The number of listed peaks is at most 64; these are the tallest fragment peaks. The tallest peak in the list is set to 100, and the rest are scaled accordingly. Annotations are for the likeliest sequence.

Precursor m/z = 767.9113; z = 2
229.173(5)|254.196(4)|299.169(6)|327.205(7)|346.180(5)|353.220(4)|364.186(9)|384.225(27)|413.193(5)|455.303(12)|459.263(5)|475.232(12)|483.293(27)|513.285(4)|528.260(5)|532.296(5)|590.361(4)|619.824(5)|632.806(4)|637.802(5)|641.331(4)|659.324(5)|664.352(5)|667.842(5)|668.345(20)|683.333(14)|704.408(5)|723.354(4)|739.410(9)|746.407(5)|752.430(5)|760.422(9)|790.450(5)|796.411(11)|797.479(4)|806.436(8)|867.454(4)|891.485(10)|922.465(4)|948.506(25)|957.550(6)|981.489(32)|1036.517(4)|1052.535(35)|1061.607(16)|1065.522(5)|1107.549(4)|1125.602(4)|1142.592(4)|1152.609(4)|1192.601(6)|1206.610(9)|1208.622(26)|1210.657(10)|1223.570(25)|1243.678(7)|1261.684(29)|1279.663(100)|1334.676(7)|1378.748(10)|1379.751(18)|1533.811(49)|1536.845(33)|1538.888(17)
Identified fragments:
475.232: y3 +RYH
683.333: y5 +AH
796.411: y6 +L
867.454: y7 +A
981.489: y8 +N
1052.535: y9 +A
1208.622: y11 +GV
1279.663: y12 +A
1378.748: y13 +V
327.205: b3 +(+57.02)-VVA
384.225: b4 +G
483.293: b5 +V
739.410: b8 +ANA
1379.751: b13
299.169: int(NAL)
Top candidate: (+57.02)-VVAGVANALAHRYH [90%]
Elemental formula: C68H107N23O18; Monoisotopic mass: 1533.8164 Da; Mass error: -5.5 ppm; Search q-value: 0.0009; Protein: Hemoglobin subunit beta (HBB, P02070); Protein's organism: Bos taurus; Order not shown by the fragments: A10-H11, R12-Y13

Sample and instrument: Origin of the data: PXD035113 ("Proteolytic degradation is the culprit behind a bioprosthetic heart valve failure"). The material is from Homo sapiens. Proteolysis was carried out with trypsin. The mass spectrometer was maXis.